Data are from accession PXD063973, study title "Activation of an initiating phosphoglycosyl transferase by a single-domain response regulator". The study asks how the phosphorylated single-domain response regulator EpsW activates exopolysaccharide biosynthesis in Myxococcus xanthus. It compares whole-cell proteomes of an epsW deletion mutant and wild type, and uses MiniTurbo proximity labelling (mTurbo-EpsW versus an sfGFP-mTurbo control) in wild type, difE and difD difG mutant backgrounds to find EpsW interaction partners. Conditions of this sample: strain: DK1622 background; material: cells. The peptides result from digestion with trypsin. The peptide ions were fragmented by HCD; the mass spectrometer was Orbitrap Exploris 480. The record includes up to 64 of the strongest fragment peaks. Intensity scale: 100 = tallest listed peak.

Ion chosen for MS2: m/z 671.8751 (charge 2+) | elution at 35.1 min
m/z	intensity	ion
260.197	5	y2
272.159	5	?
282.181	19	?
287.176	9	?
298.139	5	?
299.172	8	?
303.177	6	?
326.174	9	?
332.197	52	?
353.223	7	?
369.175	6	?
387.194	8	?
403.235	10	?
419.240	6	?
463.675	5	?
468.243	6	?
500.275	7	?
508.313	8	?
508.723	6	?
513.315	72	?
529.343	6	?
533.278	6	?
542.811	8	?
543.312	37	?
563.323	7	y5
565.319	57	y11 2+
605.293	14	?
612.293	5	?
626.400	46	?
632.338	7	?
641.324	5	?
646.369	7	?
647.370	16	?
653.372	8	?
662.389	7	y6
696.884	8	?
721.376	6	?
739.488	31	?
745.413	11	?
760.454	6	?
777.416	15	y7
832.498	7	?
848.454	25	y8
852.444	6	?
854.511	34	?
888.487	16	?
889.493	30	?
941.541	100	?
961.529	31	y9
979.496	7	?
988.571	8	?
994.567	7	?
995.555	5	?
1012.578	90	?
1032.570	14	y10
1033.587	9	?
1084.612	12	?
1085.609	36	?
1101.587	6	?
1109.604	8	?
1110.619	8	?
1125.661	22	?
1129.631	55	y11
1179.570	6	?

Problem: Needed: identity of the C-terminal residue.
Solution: K = lysine.

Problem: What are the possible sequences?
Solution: NVPALADVATMLK
Conf.: almost certain, 99%
Other contenders: none

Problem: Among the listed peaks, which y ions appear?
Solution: y2, y5, y6, y7, y8, y9, y10 and y11.